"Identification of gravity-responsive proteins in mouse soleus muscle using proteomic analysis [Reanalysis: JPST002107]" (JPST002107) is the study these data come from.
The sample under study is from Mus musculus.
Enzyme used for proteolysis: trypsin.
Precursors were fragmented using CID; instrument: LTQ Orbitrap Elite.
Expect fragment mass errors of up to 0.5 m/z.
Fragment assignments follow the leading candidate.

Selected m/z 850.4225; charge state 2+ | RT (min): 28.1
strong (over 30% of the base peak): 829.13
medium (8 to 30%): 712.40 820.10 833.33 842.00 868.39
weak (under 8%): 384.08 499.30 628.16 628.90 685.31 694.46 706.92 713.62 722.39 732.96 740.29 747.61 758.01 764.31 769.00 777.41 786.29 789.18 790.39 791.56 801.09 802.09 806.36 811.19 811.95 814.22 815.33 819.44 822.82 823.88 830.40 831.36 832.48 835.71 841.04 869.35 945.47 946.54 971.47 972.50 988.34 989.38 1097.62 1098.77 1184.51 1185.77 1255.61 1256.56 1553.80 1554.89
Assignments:
712.40,y8
868.39,y9 +R
1184.51,y12 +SND
1255.61,y13 +A
628.16,y13^2+
832.48,b8
988.34,b9 +R
499.30,b5-NH3
815.33,b8-NH3
971.47,b9-NH3
869.35,y9 isotope
972.50,b9-NH3 isotope
989.38,b9 isotope
1256.56,y13 isotope
ID: (+43.01)-SGTRASNDRPPGTGGVK - 35%
Measured neutral mass: 1698.830 Da